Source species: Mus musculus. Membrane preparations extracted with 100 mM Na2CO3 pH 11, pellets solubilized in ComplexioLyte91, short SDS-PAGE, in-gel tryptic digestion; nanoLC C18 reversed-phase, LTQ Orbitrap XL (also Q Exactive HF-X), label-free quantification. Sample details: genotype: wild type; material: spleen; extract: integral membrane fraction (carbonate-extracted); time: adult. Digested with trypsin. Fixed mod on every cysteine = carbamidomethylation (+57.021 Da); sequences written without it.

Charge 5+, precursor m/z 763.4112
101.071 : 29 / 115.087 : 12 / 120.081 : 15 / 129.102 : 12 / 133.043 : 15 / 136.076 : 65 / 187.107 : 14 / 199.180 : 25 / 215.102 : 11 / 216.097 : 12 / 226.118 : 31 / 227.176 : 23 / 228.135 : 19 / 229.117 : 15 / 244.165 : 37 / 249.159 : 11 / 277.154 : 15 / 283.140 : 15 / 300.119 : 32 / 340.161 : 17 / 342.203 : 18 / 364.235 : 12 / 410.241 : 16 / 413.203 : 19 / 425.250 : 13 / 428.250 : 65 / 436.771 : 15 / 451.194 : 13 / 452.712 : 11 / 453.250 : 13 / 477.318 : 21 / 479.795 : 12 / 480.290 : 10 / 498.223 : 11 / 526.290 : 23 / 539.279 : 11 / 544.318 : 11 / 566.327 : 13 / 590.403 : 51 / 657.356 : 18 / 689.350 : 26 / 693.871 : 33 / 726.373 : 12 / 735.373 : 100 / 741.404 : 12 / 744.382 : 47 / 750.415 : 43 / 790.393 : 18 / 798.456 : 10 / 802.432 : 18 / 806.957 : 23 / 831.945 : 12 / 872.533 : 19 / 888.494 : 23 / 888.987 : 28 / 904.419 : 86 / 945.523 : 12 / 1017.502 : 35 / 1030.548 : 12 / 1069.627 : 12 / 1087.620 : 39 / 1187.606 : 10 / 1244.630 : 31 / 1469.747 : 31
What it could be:
  LLIHIPGQSQPSDLLYILDVQPQGGLLCSTQPSPK	high
PTMs: only the fixed ones
Explained intensity: 89%
Bonds covered: 19 of 34
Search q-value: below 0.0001
Precursor neutral mass: 3812.020 Da
Fragment assignments: 101.071 imm Q | 129.102 y1-18 | 133.043 imm C(cam) | 136.076 imm Y | 187.107 int(DV-28) | 199.180 a2 | 215.102 int(DV) | 216.097 int(QS) | 226.118 int(QP) | 227.176 b2 | 228.135 int(VQ) | 229.117 int(DL) | 244.165 y2 | 249.159 int(LY-28) | 277.154 int(LY) | 283.140 int(PGQ) | 300.119 int(PSD) | 340.161 int(PQGG) | 342.203 int(DLL) | 364.235 int(LIH) | 410.241 y4-18 | 413.203 int(PSDL) | 428.250 y4 | 436.771 b8^2 | 452.712 y8^2 | 477.318 b4 | 480.290 b9^2 | 526.290 int(PSDLL) | 539.279 y5-17 | 544.318 b10^2 | 566.327 int(PQGGLL) | 590.403 b5 | 657.356 y6 | 689.350 int(PSDLLY) | 693.871 b13^2 | 726.373 y7-18 | 735.373 y14^2 | 741.404 b14-18^2 | 744.382 y7 | 750.415 b14^2 | 790.393 y15-18^2 | 806.957 b15^2 | 872.533 b8 | 888.494 b16^2 | 888.987 b16^2 M+1 | 904.419 y8 | 1017.502 y9 | 1087.620 b10 | 1187.606 y11 | 1244.630 y12 | 1469.747 y14